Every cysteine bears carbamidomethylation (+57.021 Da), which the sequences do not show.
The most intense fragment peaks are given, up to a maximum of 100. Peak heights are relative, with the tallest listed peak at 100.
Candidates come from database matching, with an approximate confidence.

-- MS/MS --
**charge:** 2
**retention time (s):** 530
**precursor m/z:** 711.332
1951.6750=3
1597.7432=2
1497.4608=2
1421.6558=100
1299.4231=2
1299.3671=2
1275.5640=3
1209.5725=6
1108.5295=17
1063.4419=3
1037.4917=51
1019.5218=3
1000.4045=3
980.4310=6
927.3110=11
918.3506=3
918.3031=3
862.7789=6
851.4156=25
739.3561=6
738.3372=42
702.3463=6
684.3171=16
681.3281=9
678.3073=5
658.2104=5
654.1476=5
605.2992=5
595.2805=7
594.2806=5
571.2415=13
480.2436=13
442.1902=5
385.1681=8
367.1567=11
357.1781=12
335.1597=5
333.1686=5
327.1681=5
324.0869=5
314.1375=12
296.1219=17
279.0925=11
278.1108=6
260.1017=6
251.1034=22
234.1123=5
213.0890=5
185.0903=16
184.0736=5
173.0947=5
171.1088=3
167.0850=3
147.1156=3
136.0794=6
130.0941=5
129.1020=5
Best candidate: DPTAGELGSNFGEK, firm
Chemical formula: C60H92N16O24; Bonds covered: 10 of 13; Observed mass: 1420.649 Da; Order not shown by the fragments: D1-P2, F11-E13
Assignments:
* 1421.6558 = precursor
* 1037.4917 = y10
* 738.3372 = y7
* 851.4156 = y8
* 1108.5295 = y11
* 296.1219 = b3-H2O
* 684.3171 = b7
* 185.0903 = a2
* 571.2415 = b6
* 480.2436 = y4
* 314.1375 = b3
* 357.1781 = a4
* 367.1567 = b4-H2O
* 681.3281 = y6
* 385.1681 = b4
* 1209.5725 = y12
* 594.2806 = y5
* 129.1020 = y1-H2O
* 213.0890 = b2
* 327.1681 = internal PTAG
* 442.1902 = b5
* 605.2992 = y12 2+
* 147.1156 = y1
* 1275.5640 = b13

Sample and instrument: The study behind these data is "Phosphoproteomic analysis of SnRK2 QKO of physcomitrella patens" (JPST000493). Sample conditions: organism: Physcomitrella patens. Proteins were digested with trypsin. What were the spectra measured on? TripleTOF 5600.